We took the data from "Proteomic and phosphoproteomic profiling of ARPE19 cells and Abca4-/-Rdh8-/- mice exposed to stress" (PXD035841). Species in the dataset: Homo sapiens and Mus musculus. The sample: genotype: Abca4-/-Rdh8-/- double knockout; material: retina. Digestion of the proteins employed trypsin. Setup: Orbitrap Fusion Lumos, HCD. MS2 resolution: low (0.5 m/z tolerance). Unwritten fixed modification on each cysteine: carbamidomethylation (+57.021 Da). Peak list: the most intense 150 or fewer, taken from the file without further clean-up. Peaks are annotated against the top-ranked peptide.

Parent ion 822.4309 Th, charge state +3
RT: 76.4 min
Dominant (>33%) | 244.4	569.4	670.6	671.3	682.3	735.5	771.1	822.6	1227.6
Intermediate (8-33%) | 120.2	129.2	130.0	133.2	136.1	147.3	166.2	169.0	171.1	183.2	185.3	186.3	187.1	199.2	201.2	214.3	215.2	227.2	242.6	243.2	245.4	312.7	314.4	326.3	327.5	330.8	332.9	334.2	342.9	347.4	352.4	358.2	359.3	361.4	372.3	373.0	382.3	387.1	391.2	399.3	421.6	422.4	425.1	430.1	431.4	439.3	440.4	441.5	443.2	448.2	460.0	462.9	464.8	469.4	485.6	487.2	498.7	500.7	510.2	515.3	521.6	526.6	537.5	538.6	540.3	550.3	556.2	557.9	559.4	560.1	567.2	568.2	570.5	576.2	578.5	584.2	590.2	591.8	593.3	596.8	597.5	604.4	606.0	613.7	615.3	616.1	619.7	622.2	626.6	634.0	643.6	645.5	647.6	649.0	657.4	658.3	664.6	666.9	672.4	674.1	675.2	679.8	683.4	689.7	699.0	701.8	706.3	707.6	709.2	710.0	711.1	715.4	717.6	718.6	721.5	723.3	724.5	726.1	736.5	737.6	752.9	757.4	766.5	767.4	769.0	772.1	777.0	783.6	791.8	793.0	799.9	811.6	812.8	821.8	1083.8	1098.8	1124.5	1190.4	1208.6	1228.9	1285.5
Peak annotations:
mz,ion
147.3,y1+
244.4,y2+
359.3,y3+
569.4,y5+
682.3,y6+
811.6,y7+
619.7,y11++
399.3,b3+
766.5,b6+
1227.6,b10+
670.6,b11++
735.5,b12++
771.1,b13++
120.2,imm F
136.1,imm Y
570.5,y5+ M+1
683.4,y6+ M+1
812.8,y7+ M+1
Leading candidate: IREYFGQFGEIEAIELPIDPK via the M+1 peak (fairly confident)
Chemical formula: C115H174N26O34
Calculated mass: 2463.2686 Da
Stretches of unproven order: I1-E3, Y4-G6, Q7-E10, P17-I18